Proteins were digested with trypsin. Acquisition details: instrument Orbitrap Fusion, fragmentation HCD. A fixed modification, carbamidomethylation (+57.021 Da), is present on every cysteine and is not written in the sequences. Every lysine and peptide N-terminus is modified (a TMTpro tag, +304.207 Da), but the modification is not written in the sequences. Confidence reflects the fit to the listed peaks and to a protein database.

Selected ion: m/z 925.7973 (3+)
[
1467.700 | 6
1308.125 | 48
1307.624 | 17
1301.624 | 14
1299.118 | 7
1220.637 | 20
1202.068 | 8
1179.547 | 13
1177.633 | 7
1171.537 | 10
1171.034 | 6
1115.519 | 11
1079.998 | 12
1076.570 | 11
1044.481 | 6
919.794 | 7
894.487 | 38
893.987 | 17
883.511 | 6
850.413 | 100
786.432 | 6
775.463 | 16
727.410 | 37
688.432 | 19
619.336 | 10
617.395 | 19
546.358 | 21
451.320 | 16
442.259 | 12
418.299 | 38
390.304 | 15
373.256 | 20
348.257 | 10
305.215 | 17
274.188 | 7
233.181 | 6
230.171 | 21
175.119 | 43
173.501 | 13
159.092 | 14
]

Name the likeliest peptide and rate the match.
  LQAASWDSQSCPQERPAGEVVR 0.99

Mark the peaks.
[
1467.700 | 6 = y(13)-NH3+
1308.125 | 48 = unassigned
1307.624 | 17 = unassigned
1301.624 | 14 = unassigned
1299.118 | 7 = unassigned
1220.637 | 20 = y(11)-NH3+
1202.068 | 8 = b(19)++
1179.547 | 13 = y(21)++
1177.633 | 7 = unassigned
1171.537 | 10 = y(21)-NH3++ isotope
1171.034 | 6 = y(21)-NH3++
1115.519 | 11 = y(20)++
1079.998 | 12 = y(19)++
1076.570 | 11 = b(7)+
1044.481 | 6 = y(18)++
919.794 | 7 = parent-H2O+++
894.487 | 38 = unassigned
893.987 | 17 = unassigned
883.511 | 6 = y(8)+
850.413 | 100 = y(15)++
786.432 | 6 = unassigned
775.463 | 16 = b(5)+
727.410 | 37 = y(7)+
688.432 | 19 = b(4)+
619.336 | 10 = y(11)++
617.395 | 19 = b(3)+
546.358 | 21 = b(2)+
451.320 | 16 = unassigned
442.259 | 12 = y(8)++
418.299 | 38 = b(1)+
390.304 | 15 = a(1)+
373.256 | 20 = y(3)+
348.257 | 10 = unassigned
305.215 | 17 = intact tag
274.188 | 7 = y(2)+
233.181 | 6 = unassigned
230.171 | 21 = unassigned
175.119 | 43 = y(1)+
173.501 | 13 = unassigned
159.092 | 14 = imm(W)
]

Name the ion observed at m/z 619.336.
The signal at m/z 619.336 corresponds to y(11)++, namely the last 11 residues (PQERPAGEVVR), charge 2+.

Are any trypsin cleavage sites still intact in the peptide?
No.

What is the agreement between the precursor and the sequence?
The m/z calculates to 925.7983, so the error is -1.1 ppm.

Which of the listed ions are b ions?
b1, b2, b3, b4, b5, b7 and b19.